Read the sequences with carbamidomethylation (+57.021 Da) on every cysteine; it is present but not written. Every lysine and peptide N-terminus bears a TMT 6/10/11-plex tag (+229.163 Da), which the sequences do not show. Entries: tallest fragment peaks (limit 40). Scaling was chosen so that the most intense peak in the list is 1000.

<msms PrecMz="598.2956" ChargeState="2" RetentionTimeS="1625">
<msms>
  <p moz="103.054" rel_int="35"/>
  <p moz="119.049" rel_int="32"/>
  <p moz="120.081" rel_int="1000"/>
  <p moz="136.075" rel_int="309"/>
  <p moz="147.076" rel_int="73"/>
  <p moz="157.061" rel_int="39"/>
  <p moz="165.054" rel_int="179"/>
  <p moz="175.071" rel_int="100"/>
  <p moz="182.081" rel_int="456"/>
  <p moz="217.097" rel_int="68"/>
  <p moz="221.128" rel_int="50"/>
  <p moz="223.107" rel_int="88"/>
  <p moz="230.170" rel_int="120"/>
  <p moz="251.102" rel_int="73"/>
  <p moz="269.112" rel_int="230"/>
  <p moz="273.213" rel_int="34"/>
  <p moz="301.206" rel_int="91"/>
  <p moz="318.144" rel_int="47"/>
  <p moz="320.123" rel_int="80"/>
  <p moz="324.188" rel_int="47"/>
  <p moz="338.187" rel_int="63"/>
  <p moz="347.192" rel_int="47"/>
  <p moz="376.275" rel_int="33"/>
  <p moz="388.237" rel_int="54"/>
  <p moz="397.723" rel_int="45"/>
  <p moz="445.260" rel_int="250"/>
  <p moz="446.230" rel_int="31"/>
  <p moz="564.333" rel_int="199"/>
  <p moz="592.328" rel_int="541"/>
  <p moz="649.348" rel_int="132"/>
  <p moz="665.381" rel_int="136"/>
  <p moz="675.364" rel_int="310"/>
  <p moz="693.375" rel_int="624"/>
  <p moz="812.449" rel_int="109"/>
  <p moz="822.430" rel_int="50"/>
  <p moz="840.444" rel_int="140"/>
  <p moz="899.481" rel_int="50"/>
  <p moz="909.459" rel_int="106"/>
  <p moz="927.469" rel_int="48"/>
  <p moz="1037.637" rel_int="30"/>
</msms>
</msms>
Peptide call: ASGFTFSSY
Match confidence: high, 99%
Formula: C53[13C]4H79N10[15N]O17 | Theoretical neutral mass: 1194.5760 Da | Error: +0.5 ppm | Share of listed intensity explained: 84% | Bond coverage: 8 of 8 | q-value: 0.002 | Observed mass: 1194.577 Da
Labelled peaks:
ion	m/z
imm. F	120.081
imm. Y	136.075
int. SS-CO	147.076
int. SS-H2O	157.061
int. SS	175.071
y1+	182.081
tag ion	230.170
y2-H2O+	251.102
y2+	269.112
a1+	273.213
b1+	301.206
b2+	388.237
b3+	445.260
a4+	564.333
b4+	592.328
a5+	665.381
b5-H2O+	675.364
b5+	693.375
a6+	812.449
b6-H2O+	822.430
b6+	840.444
a7+	899.481
b7-H2O+	909.459
b7+	927.469

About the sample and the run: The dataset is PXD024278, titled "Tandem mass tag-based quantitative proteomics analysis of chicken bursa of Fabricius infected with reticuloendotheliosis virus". Derived from Gallus gallus. Sample details: strain: specific-pathogen-free chicken; material: bursa of Fabricius; fraction: 8. Digestion was done with trypsin. Fragmentation was carried out by HCD, with Q Exactive Plus as the instrument.